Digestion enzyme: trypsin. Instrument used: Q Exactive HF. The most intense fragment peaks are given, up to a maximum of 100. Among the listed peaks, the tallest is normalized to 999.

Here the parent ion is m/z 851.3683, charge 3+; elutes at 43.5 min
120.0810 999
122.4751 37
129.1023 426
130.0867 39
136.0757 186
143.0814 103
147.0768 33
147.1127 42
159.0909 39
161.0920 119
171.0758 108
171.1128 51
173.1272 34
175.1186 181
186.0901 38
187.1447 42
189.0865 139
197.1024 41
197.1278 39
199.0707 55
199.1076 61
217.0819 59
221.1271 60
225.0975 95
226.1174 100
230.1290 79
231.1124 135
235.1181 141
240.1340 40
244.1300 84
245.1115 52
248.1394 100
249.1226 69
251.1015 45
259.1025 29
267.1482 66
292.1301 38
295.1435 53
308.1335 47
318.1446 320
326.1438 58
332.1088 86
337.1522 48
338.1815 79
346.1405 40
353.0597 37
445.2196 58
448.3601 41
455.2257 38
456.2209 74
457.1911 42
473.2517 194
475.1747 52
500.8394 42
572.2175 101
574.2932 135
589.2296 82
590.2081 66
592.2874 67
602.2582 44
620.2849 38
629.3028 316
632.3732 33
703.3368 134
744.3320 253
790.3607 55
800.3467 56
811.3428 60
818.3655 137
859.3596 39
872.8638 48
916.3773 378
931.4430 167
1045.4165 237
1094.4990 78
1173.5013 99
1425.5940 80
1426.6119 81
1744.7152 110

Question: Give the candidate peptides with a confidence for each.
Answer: STFFTSHPTEEDKEGDDYQYR [99%]

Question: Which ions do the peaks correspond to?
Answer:
ion	m/z
y1	175.1186
y2	338.1815
y4	629.3028
y5	744.3320
y6	859.3596
y7	916.3773
y8	1045.4165
y9	1173.5013
y14	1744.7152
y14 2+	872.8638
b2	189.0865
b2-H2O	171.0758
b3-H2O	318.1446
b7-H2O	790.3607
a2	161.0920
internal-PT-CO	171.1128
internal-SH-CO	197.1024
internal-PT	199.1076
internal-TF-CO	221.1271
internal-SH	225.0975
internal-TF-H2O	231.1124
internal-HP	235.1181
internal-DK	244.1300
internal-TF	249.1226
internal-FF-CO	267.1482
internal-YQ	292.1301
internal-FF	295.1435
internal-TSH-H2O	308.1335
internal-TSH	326.1438
internal-PTEE	457.1911
internal-PTEED	572.2175
imm F	120.0810
imm Y	136.0757

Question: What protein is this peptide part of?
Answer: nitric oxide dioxygenase (NFIA_030070, A1D9U4, Neosartorya fischeri), residues 332 to 352.